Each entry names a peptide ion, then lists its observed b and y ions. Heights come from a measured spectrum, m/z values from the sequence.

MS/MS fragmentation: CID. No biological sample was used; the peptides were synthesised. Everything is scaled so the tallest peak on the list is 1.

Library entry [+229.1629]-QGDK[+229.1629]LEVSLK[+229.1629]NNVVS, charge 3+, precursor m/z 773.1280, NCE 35
BEGIN PEAKS
358.229|0.087 b1
444.271|0.130 b4^2
500.813|0.174 b5^2
530.277|0.652 b3
545.327|0.043 y8^2
565.335|0.869 b6^2
614.869|0.391 b7^2
658.385|0.304 b8^2
714.927|0.130 b9^2
715.924|0.217 y11^2
889.530|0.130 y6
893.556|0.348 b10^2
894.553|1.000 y12^2
950.577|0.087 b11^2
980.578|0.217 y14^2
1000.619|0.043 b5
1002.615|0.087 y7
1007.599|0.217 b12^2
1057.133|0.087 b13^2
1089.646|0.217 y8
1188.715|0.174 y9
1228.730|0.043 b7
1315.762|0.043 b8
END PEAKS

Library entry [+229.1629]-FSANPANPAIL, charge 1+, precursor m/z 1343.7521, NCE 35
BEGIN PEAKS
464.271|0.030 b2
535.308|0.050 b3
649.351|0.310 b4
695.409|0.030 y7
746.403|0.040 b5
817.441|0.150 b6
931.484|1.000 b7
1028.536|0.060 b8
1099.573|0.350 b9
1212.657|0.810 b10
END PEAKS

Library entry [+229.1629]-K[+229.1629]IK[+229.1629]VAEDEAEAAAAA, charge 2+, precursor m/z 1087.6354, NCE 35
BEGIN PEAKS
587.428|0.030 b1
700.512|0.020 b2
736.476|0.410 b7^2
800.997|0.110 b8^2
836.516|0.110 b9^2
901.037|0.460 b10^2
936.556|0.580 b11^2
972.074|0.860 b12^2
1007.593|1.000 b13^2
1043.112|0.640 b14^2
1057.770|0.030 b3
1156.839|0.020 b4
1227.876|0.020 b5
1356.918|0.010 b6
1471.945|0.030 b7
END PEAKS

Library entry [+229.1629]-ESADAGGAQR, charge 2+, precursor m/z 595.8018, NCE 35
BEGIN PEAKS
175.119|0.080 y1
303.178|0.020 y2
359.213|0.070 b1
374.215|0.030 y3
416.699|0.030 y9^2
431.236|0.040 y4
446.245|0.050 b2
488.258|0.050 y5
517.282|0.100 b3
559.295|1.000 y6
632.309|0.950 b4
674.322|0.030 y7
703.346|0.050 b5
745.359|0.050 y8
760.367|0.050 b6
817.389|0.100 b7
832.391|0.140 y9
888.426|0.100 b8
1016.485|0.180 b9
END PEAKS

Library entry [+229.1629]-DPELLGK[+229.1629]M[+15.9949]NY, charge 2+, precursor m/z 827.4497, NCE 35
BEGIN PEAKS
345.197|1.000 b1
442.250|0.030 b2
443.159|0.020 y3
571.292|0.260 b3
606.374|0.380 b7^2
655.355|0.180 y9^2
679.891|0.150 b8^2
684.377|0.250 b4
736.913|0.380 b9^2
797.461|0.590 b5
800.417|0.050 y4
854.482|0.050 b6
857.439|0.330 y5
970.523|0.230 y6
1083.607|0.180 y7
1211.740|0.040 b7
1212.650|0.030 y8
1309.702|0.880 y9
END PEAKS

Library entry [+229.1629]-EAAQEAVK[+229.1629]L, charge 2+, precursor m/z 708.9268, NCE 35
BEGIN PEAKS
359.213|0.170 b1
430.250|0.150 b2
489.360|0.220 y2
494.305|0.010 y7^2
501.287|0.160 b3
529.824|0.010 y8^2
588.428|0.110 y3
629.346|0.250 b4
643.379|1.000 b8^2
659.465|0.280 y4
758.388|0.200 b5
788.508|0.130 y5
829.425|0.150 b6
916.567|0.120 y6
928.494|0.170 b7
987.604|0.110 y7
1058.641|0.150 y8
END PEAKS

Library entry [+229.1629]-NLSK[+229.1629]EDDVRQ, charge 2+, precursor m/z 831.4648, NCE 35
BEGIN PEAKS
303.178|0.010 y2
344.213|0.020 b1
402.246|0.590 y3
457.297|0.020 b2
517.273|0.150 y4
544.329|0.010 b3
573.332|0.050 b6^2
630.845|0.090 b7^2
632.300|0.040 y5
659.862|0.020 y9^2
680.380|0.030 b8^2
758.430|0.350 b9^2
761.342|0.020 y6
901.587|0.020 b4
1030.630|0.080 b5
1118.600|0.020 y7
1145.657|0.330 b6
1205.632|0.040 y8
1260.684|1.000 b7
1318.716|0.010 y9
1359.752|0.020 b8
END PEAKS

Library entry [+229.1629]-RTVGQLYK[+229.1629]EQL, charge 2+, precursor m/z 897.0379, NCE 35
BEGIN PEAKS
386.271|0.070 b1
487.319|0.010 b2
524.311|0.010 b7^2
586.387|0.050 b3
643.409|0.030 b4
653.882|0.060 y9^2
702.940|0.340 b8^2
704.406|0.020 y10^2
746.461|0.110 y4
767.461|0.830 b9^2
771.467|0.100 b5
831.491|1.000 b10^2
884.552|0.040 b6
909.524|0.090 y5
1022.608|0.060 y6
1047.615|0.110 b7
1150.667|0.020 y7
1207.688|0.080 y8
1306.757|0.080 y9
1407.804|0.120 y10
END PEAKS